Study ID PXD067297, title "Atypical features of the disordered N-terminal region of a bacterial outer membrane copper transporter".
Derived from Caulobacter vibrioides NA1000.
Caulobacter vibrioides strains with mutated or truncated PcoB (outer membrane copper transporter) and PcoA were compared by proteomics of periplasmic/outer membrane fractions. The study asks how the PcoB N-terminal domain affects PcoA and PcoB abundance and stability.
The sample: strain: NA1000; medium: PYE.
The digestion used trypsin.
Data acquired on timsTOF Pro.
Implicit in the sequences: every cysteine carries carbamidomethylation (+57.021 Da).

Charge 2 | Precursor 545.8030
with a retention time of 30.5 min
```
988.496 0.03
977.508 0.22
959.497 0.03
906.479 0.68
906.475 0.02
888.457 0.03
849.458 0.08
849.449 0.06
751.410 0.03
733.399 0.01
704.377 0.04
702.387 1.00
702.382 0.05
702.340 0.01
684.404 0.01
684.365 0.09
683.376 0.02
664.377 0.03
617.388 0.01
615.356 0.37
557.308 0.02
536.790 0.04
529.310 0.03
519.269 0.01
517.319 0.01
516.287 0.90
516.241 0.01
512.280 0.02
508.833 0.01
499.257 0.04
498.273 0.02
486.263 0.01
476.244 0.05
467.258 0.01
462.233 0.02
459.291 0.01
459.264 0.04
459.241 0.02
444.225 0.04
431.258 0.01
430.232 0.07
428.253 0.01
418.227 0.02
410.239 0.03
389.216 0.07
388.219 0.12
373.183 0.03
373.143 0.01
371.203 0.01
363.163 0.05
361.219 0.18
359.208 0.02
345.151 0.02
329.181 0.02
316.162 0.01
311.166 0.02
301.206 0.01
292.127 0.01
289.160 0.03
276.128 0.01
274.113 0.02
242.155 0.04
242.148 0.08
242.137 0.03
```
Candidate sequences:
1. LAGFSVGAVNR, probability 99%
Mods: none | Molecular formula: C48H79N15O14 | Share of listed intensity explained: 79% | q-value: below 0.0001 | Source protein: Phosphoribosylformylglycinamidine cyclo-ligase (purM, A0A0H3C924) | Position in protein: 158-168 | Protein's organism: Caulobacter vibrioides | Measured neutral mass: 1089.591 Da | Peptide ends: one end was not made by the enzyme
What each peak is:
ion	m/z
y2	289.160
y4	459.264
y5	516.287
y6	615.356
y7	702.387
y8	849.458
y9	906.479
y10	977.508
b3	242.148
b4	389.216
b5	476.244
y5-NH3	499.257
y7-H2O	684.365
y9-H2O	888.457
y10-H2O	959.497
b4-H2O	371.203
b6-H2O	557.308
a4	361.219
parent-H2O++	536.790
int(GFS)	292.127
int(AGFS)	363.163